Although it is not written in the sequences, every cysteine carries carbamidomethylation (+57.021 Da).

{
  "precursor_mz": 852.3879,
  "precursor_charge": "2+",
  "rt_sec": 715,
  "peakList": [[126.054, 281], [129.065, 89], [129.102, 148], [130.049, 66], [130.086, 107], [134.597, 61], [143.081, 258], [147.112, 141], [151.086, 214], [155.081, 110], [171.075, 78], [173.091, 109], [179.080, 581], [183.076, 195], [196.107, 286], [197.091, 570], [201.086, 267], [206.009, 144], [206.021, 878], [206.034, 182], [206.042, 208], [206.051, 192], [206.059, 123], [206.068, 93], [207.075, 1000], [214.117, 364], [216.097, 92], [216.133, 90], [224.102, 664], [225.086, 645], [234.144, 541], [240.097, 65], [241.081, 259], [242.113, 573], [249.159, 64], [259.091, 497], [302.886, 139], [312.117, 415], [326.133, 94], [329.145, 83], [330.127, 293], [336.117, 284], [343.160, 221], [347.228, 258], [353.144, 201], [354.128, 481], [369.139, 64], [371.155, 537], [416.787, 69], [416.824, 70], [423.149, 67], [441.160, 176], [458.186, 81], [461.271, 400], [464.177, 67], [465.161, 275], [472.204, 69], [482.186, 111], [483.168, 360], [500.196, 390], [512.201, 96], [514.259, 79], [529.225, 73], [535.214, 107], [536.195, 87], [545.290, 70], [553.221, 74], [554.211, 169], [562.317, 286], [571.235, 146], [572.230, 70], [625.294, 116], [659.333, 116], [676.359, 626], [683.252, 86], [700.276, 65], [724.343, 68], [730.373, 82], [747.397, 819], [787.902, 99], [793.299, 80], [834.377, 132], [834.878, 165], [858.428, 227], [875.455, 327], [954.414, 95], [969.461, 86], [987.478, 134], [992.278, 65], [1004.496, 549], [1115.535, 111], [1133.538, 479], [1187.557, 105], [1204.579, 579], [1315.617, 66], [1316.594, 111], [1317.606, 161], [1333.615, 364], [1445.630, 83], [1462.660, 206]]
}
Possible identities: none found

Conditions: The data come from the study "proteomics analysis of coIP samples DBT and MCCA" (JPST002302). Sampled organism(s): Mus musculus. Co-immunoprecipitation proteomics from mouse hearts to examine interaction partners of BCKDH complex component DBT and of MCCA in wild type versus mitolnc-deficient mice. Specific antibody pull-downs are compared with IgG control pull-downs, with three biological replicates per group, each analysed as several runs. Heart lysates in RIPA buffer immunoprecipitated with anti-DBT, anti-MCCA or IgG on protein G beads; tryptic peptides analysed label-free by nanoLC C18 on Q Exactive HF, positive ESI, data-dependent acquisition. Sample details: genotype: wild type; treatment: anti-DBT antibody pull-down. The sample was digested using trypsin. Peptide fragmentation: HCD.